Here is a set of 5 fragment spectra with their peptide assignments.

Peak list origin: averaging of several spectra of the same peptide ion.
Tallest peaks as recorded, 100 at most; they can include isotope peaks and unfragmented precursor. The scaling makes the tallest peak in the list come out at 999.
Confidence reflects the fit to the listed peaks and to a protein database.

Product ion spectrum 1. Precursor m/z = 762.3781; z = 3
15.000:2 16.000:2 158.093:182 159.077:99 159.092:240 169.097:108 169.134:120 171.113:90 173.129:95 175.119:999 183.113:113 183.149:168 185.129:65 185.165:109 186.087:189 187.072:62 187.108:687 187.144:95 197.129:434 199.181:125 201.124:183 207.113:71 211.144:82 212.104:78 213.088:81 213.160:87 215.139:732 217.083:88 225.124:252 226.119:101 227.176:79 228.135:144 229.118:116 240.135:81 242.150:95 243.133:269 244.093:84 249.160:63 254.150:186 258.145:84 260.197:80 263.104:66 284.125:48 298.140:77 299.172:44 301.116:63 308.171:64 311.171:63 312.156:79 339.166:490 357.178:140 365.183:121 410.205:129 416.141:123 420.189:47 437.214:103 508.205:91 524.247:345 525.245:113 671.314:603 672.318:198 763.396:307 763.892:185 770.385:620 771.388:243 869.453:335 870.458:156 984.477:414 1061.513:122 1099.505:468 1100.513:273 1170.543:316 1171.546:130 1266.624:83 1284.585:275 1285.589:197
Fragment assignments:
mz,ion
175.119,y1 +R
437.214,y3 +FD
524.247,y4 +S
671.314,y5 +F
770.385,y6 +V
869.453,y7 +V
984.477,y8 +D
1099.505,y9 +D
1170.543,y10 +A
1284.585,y11 +N
158.093,y1-NH3
420.189,y3-NH3
299.172,internal LNA
301.116,internal NAD
339.166,internal ELN-H2O
357.178,internal ELN
416.141,internal NADD
525.245,y4 iso1
672.318,y5 iso1
771.388,y6 iso1
870.458,y7 iso1
1100.513,y9 iso1
1171.546,y10 iso1
1285.589,y11 iso1
Suggested sequence: EFKPTRELNADDVVFSFDR
Est. probability: 99%
Residues the ladder does not order: E1-L8, F17-D18

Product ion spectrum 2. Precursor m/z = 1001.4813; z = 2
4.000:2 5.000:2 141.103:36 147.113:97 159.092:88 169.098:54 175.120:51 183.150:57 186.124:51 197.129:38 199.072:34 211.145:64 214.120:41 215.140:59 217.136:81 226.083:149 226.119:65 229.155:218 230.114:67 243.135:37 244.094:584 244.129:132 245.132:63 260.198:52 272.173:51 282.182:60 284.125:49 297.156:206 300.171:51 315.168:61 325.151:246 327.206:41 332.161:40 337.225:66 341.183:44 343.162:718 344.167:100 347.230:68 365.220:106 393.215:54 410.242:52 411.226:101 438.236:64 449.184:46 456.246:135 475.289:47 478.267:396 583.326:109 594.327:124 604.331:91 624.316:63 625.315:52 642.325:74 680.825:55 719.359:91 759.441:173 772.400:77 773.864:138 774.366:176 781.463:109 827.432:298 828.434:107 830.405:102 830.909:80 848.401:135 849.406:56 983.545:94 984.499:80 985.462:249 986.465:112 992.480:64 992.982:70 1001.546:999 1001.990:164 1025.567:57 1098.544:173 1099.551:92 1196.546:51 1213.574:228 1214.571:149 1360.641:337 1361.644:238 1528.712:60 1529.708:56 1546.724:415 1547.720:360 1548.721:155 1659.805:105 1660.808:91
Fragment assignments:
mz,ion
147.113,y1 +K
260.198,y2 +L
347.230,y3 +S
475.289,y4 +Q
604.331,y5 +E
719.359,y6 +D
848.401,y7 +E
985.462,y8 +H
1098.544,y9 +L
1213.574,y10 +D
1360.641,y11 +F
680.825,y11^2
1546.724,y12 +W
773.864,y12^2
1659.805,y13 +I
830.405,y13^2
244.094,b2 +EN
343.162,b3 +V
456.246,b4 +I
642.325,b5 +W
1196.546,y10-NH3
1528.712,y12-H2O
226.083,b2-H2O
325.151,b3-H2O
438.236,b4-H2O
624.316,b5-H2O
315.168,a3
992.480,parent-H2O^2
186.124,internal NV-CO
214.120,internal NV
272.173,internal IW-CO
300.171,internal IW
327.206,internal NVI
449.184,internal WFD
159.092,Imm-W
344.167,b3 iso1
625.315,b5-H2O iso1
774.366,y12^2 iso1
830.909,y13^2 iso1
849.406,y7 iso1
986.465,y8 iso1
992.982,parent-H2O^2 iso1
1099.551,y9 iso1
1214.571,y10 iso1
1361.644,y11 iso1
1529.708,y12-H2O iso1
1547.720,y12 iso1
1548.721,y12 iso2
1660.808,y13 iso1
Suggested sequence: ENVIWFDLHEDEQSLK
Est. probability: 99%
Residues the ladder does not order: E1-N2

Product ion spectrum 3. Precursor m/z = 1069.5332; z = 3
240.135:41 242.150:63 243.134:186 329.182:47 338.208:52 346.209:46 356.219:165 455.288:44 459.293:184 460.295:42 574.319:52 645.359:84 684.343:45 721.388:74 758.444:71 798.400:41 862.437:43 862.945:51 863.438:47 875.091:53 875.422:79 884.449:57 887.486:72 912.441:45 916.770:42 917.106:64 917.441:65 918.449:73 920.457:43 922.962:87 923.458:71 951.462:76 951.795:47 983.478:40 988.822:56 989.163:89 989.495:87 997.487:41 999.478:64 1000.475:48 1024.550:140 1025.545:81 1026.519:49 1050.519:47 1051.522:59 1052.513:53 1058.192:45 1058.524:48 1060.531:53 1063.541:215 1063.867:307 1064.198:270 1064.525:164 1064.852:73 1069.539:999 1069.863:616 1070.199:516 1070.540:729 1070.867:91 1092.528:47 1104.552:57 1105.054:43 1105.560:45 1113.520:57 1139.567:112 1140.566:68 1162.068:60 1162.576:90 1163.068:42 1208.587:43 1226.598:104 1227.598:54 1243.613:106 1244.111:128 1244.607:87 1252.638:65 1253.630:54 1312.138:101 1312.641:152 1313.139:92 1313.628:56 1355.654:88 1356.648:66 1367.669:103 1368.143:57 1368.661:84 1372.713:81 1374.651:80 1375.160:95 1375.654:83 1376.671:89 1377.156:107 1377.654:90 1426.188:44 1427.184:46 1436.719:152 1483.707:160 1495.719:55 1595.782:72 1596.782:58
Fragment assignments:
mz,ion
346.209,y3 +QAK
459.293,y4 +L
574.319,y5 +D
645.359,y6 +A
758.444,y7 +I
887.486,y8 +E
1024.550,y9 +H
1139.567,y10 +D
1252.638,y11 +I
1367.669,y12 +D
684.343,y12^2
1595.782,y14 +ID
798.400,y14^2
862.437,y15^2 +K
1104.552,y19^2
1162.068,y20^2 +D
1243.613,y21^2 +Y
1312.138,y22^2 +H
1376.671,y23^2 +E
1426.188,y24^2 +V
988.822,y25^3 +L
1026.519,y26^3 +I
243.134,b2 +EI
356.219,b3 +L
455.288,b4 +V
721.388,b6 +EH
884.449,b7 +Y
999.478,b8 +D
1113.520,b9 +N
1226.598,b10 +I
1355.654,b11 +E
1483.707,b12 +Q
862.945,b14^2 +KI
920.457,b15^2 +D
1374.651,b23^2
329.182,y3-NH3
1368.143,y23-NH3^2
338.208,b3-H2O
1208.587,b10-H2O
1063.541,parent-H2O^3
1069.539,parent^3
242.150,internal LQ
460.295,y4 iso1
863.438,b14^2 iso1
989.163,y25^3 iso1
989.495,y25^3 iso2
1000.475,b8 iso1
1025.545,y9 iso1
1063.867,parent-H2O^3 iso1
1064.198,parent-H2O^3 iso2
1064.525,parent-H2O^3 iso3
1069.863,parent^3 iso1
1070.199,parent^3 iso2
1070.540,parent^3 iso3
1105.054,y19^2 iso1
1105.560,y19^2 iso2
1140.566,y10 iso1
1162.576,y20^2 iso1
1163.068,y20^2 iso2
1227.598,b10 iso1
1244.111,y21^2 iso1
1244.607,y21^2 iso2
1253.630,y11 iso1
1312.641,y22^2 iso1
1313.139,y22^2 iso2
1313.628,y22^2 iso3
1356.648,b11 iso1
1368.661,y23-NH3^2 iso1
1375.160,b23^2 iso1
1375.654,b23^2 iso2
1377.156,y23^2 iso1
1377.654,y23^2 iso2
1596.782,y14 iso1
Suggested sequence: EILVEHYDNIEQKIDDIDHEIADLQAK
Est. probability: 99%
Residues the ladder does not order: Q25-K27

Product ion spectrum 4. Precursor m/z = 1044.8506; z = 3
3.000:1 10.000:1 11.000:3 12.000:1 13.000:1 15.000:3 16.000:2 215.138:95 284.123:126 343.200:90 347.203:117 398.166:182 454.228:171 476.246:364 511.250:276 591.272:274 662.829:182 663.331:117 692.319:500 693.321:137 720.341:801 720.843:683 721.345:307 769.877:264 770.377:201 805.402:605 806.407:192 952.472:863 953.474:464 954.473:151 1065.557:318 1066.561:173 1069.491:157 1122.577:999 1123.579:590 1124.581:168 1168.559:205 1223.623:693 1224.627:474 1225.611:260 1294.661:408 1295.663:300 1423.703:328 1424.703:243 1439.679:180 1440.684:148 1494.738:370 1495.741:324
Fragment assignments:
mz,ion
347.203,y3 +TAR
476.246,y4 +E
591.272,y5 +D
692.319,y6 +T
805.402,y7 +L
952.472,y8 +F
1065.557,y9 +L
1122.577,y10 +G
1223.623,y11 +T
1294.661,y12 +A
1423.703,y13 +E
1494.738,y14 +A
284.123,b3 +DPA
215.138,internal LT
343.200,internal ATGL
693.321,y6 iso1
806.407,y7 iso1
953.474,y8 iso1
954.473,y8 iso2
1066.561,y9 iso1
1123.579,y10 iso1
1124.581,y10 iso2
1224.627,y11 iso1
1225.611,y11 iso2
1295.663,y12 iso1
1424.703,y13 iso1
1495.741,y14 iso1
Suggested sequence: DPAN[+0.9840]LKWDEVGVDVVAEATGLFLTDETAR
Est. probability: 90%
Residues the ladder does not order: D1-A3, N4-V15, T27-R29

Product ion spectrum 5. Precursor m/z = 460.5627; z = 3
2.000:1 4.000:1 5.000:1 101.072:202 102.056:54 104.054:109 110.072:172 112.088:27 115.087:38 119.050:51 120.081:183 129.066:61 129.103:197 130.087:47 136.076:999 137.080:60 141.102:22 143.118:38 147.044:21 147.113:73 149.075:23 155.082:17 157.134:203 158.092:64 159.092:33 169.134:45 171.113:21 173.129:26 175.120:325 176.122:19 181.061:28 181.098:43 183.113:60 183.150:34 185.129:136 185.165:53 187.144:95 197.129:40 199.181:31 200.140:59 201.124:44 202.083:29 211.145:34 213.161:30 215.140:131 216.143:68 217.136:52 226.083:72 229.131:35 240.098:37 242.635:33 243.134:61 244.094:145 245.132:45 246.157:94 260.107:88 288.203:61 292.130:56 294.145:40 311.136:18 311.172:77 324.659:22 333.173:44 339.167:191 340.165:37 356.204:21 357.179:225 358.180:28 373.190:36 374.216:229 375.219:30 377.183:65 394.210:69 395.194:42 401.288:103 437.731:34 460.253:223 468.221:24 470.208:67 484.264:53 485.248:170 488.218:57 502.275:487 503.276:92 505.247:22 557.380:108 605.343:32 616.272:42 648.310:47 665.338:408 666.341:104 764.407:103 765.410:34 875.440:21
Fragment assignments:
mz,ion
175.120,y1 +R
246.157,y2 +A
374.216,y3 +Q
502.275,y4 +Q
665.338,y5 +Y
333.173,y5^2
764.407,y6 +V
244.094,b2 +EN
357.179,b3 +L
488.218,b4 +M
616.272,b5 +Q
158.092,y1-NH3
229.131,y2-NH3
356.204,y3-H2O
484.264,y4-H2O
485.248,y4-NH3
648.310,y5-NH3
324.659,y5-NH3^2
875.440,y7-NH3
226.083,b2-H2O
339.167,b3-H2O
470.208,b4-H2O
102.056,a1
217.136,internal LM-CO
245.132,internal LM
260.107,internal MQ
292.130,internal YQ
373.190,internal LMQ
101.072,Imm-Q
104.054,Imm-M
112.088,Imm-R-NH3
136.076,Imm-Y
137.080,Imm-Y iso1
176.122,y1 iso1
340.165,b3-H2O iso1
358.180,b3 iso1
375.219,y3 iso1
503.276,y4 iso1
666.341,y5 iso1
765.410,y6 iso1
Suggested sequence: ENLMQVYQQAR
Est. probability: 99%
Residues the ladder does not order: E1-N2

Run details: This one is from Escherichia coli. Which fragmentation method? HCD.